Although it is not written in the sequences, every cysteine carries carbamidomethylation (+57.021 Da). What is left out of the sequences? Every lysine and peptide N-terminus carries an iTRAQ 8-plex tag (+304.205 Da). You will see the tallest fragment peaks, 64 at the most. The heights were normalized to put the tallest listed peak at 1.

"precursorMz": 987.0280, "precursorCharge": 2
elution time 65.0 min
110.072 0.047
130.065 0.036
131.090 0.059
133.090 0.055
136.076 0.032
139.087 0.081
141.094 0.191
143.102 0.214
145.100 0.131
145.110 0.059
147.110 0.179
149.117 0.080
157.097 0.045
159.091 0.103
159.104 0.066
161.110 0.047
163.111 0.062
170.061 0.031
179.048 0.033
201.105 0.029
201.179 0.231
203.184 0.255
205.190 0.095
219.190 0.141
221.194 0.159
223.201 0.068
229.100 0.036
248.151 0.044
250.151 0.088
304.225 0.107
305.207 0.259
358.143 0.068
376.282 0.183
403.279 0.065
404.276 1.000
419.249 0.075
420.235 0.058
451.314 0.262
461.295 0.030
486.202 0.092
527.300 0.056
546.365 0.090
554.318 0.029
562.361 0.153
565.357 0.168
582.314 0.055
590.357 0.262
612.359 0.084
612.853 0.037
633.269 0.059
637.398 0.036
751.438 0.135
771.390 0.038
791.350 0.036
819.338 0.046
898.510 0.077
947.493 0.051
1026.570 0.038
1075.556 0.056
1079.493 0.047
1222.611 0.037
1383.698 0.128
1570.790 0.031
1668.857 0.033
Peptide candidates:
1. VWPMEQFWNK (99%)
Chemical formula: C80[13C]14H137N21[15N]2O21S
Calculated mass: 1972.0490 Da
Precursor error: -3.9 ppm
Cleavages seen: 7 of 9
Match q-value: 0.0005
Order not fixed by the main ion series: P3-E5
Annotated peaks:
y1	451.314
y2	565.357
y3	751.438
y4	898.510
y5	1026.570
y8	1383.698
b1	404.276
b2	590.357
b5	947.493
b6	1075.556
b7	1222.611
a1	376.282
a2	562.361
int(PME)	358.143
int(PMEQ)	486.202
int(PMEQF)	633.269
imm. W	159.091

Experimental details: Origin (species): Sus scrofa domesticus. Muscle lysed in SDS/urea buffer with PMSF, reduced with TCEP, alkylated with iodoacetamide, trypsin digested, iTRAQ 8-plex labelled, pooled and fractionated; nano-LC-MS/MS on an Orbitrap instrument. Experimental condition: run type: fraction series; strain: Duroc x Landrace x Large White crossbred; material: longissimus dorsi skeletal muscle; multiplexed diets: control (1.31% lysine), lysine deficiency (0.83% lysine), lysine rescue, pooled reference; fraction: 10. Proteins were digested with trypsin. Fragmentation was carried out by HCD, with Orbitrap Fusion as the instrument.